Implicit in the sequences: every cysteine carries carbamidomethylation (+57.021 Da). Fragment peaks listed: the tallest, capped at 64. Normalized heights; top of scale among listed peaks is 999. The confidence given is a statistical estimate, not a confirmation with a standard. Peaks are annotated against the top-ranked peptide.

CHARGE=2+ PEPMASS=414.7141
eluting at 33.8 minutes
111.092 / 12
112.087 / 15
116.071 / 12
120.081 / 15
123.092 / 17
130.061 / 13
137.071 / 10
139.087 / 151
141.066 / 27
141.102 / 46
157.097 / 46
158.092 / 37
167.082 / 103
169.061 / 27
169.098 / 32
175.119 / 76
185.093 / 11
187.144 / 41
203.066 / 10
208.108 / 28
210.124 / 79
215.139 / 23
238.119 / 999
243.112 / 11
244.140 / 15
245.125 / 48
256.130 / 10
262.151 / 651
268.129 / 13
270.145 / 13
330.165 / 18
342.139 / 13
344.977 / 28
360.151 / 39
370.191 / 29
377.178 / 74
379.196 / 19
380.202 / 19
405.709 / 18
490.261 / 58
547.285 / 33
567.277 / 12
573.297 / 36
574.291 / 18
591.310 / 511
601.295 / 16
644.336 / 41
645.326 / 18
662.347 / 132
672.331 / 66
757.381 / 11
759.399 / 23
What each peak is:
mz,ion
175.119,y1+
591.310,y5+
662.347,y6+
759.399,y7+
380.202,y7++
167.082,b2+
238.119,b3+
158.092,y1-NH3+
573.297,y5-H2O+
644.336,y6-H2O+
645.326,y6-NH3+
139.087,a2+
210.124,a3+
405.709,parent-H2O++
141.102,internal PA-CO
169.098,internal PA
203.066,internal DS
112.087,R-NH3 immonium
Proposed peptide: S(-h2o)PAIDSTR
Confidence in the match: probable
Modified residues: dehydration on S1
Mass error: -0.1 ppm
Bonds covered: 4 of 7
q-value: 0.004
Source protein: RB1-inducible coiled-coil protein 1 (RB1CC1, Q8TDY2)
Species: Homo sapiens
Residues the ladder does not order: I4-T7

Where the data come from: The sample analysed here came from Homo sapiens. Conditions of this sample: material: laser-microdissected kidney biopsy tissue (FFPE); clinical group: idiopathic nephrotic syndrome. Proteolytic enzyme: trypsin. Instrument and fragmentation method: Orbitrap Exploris 480, HCD.